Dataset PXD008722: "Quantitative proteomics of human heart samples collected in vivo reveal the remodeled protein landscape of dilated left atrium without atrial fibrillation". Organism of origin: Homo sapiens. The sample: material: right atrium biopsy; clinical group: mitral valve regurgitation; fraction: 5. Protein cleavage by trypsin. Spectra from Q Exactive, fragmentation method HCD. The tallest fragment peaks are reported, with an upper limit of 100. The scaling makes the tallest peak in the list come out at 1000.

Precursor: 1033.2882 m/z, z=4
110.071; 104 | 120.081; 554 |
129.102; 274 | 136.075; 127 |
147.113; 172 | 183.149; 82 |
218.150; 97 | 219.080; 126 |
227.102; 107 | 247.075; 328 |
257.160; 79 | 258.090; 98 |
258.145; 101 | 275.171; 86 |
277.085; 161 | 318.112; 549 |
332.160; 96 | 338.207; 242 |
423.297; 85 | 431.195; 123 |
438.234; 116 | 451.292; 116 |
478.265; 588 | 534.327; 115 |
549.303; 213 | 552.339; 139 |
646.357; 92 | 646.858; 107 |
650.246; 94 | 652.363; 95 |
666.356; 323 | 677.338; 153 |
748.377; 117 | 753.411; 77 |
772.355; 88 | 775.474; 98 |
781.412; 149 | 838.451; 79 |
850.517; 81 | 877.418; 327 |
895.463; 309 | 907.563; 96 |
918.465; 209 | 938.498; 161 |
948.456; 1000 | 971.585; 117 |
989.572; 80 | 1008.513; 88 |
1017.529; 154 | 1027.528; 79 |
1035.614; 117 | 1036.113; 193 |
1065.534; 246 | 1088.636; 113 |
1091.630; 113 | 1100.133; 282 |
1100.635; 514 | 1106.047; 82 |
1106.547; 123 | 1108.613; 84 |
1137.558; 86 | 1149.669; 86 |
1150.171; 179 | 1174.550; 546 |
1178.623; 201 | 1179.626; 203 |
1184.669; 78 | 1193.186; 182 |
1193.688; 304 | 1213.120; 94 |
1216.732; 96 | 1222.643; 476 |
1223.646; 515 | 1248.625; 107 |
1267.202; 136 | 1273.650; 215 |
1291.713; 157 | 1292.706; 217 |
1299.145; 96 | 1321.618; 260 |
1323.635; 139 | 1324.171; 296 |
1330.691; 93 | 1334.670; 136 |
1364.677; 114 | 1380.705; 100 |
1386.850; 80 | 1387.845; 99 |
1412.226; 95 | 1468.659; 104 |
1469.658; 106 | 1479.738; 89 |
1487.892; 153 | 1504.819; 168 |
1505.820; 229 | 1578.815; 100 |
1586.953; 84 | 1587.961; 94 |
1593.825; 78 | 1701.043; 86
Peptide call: QFAPIHAEAPEFM(+15.99)EMSVEQEILVTGIKVVDLLAPYAK [likely] / QFAPIHAEAPEFMEM(+15.99)SVEQEILVTGIKVVDLLAPYAK [unlikely]
From protein: ATP synthase F(1) complex subunit beta, mitochondrial (ATP5F1B, P06576); Organism: Homo sapiens; Measured neutral mass: 4129.124 Da
Assignments for the leading candidate: 948.456 (b9-NH3+) | 478.265 (y4+) | 120.081 (immonium F) | 1174.550 (b11-NH3+) | 1100.635 (y20++ 13C) | 877.418 (b8-NH3+) | 1193.688 (y22++ 13C) | 1100.133 (y20++) | 129.102 (y1-H2O+) | 1321.618 (b12-NH3+) | 549.303 (y5+) | 1036.113 (y19++ 13C) | 1193.186 (y22++) | 1150.171 (y21++ 13C) | 147.113 (y1+) | 677.338 (b6-NH3+) | 1487.892 (y14+) | 136.075 (immonium Y) | 1035.614 (y19++) | 748.377 (b7-NH3+) | 971.585 (y18++) | 1088.636 (y10+) | 1091.630 (y20-NH3++) | 1469.658 (b13-NH3+ 13C) | 1468.659 (b13-NH3+) | 110.071 (immonium H) | 258.145 (internal VTG) | 775.474 (y7+) | 218.150 (y2+) | 1216.732 (y11+) | 332.160 (internal APY) | 1587.961 (y15+ 13C) | 650.246 (internal PEFM(+15.99)E) | 1149.669 (y21++) | 1586.953 (y15+) | 850.517 (y16++) | 989.572 (y9+) | 1184.669 (y22-NH3++)